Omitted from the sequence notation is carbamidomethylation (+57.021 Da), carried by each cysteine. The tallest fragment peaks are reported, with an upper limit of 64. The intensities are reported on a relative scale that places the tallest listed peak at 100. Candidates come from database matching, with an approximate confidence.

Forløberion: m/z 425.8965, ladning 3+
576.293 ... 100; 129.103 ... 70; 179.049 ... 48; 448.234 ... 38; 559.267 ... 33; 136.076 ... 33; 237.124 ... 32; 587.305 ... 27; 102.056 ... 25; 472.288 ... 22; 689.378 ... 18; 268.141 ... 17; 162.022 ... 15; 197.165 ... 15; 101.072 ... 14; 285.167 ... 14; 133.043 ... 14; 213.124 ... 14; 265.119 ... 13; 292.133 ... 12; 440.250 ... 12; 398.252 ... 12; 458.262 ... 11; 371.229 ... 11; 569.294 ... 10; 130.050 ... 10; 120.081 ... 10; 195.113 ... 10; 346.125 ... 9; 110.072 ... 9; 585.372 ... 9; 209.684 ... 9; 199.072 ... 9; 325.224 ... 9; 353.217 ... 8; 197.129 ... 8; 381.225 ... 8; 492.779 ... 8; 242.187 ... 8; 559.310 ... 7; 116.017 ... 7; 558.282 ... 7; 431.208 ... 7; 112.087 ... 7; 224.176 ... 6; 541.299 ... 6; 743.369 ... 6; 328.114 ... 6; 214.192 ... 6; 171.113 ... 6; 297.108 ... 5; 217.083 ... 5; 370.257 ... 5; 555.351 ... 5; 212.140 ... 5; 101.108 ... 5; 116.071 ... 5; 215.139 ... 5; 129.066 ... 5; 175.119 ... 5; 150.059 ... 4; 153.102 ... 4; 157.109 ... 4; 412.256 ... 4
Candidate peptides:
1. KIESELQRIC - 99%
Modifications: only the fixed ones | Calculated monoisotopic mass: 1274.6653 Da | Error: +1.9 ppm | Explained intensity: 56% | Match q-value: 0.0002 | Stretches of unproven order: K1-I2
Peak labels:
imm(Q)	101.072
a1	101.108
imm(E)	102.056
imm(R-NH3)	112.087
imm(C(cam))	133.043
y1	179.049
int(ES-H2O)	199.072
a2	214.192
int(ES)	217.083
b2-H2O	224.176
b2	242.187
int(QR)	285.167
y2	292.133
int(ESE-H2O)	328.114
int(ESE)	346.125
b3-H2O	353.217
b3	371.229
int(LQR)	398.252
y3-NH3	431.208
b4-H2O	440.250
y3	448.234
b4	458.262
b8++	492.779
y4-H2O	558.282
y4-NH3	559.267
a5	559.310
b5-H2O	569.294
y4	576.293
b5	587.305
y5	689.378

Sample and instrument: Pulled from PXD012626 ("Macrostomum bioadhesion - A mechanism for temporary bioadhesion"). Species of origin: Macrostomum lignano. Experimental condition: strain: DV1; material: tail tissue; extract: deglycosylated. Digestion protease: Lys-N. MS2 spectra: HCD, acquired on Q Exactive.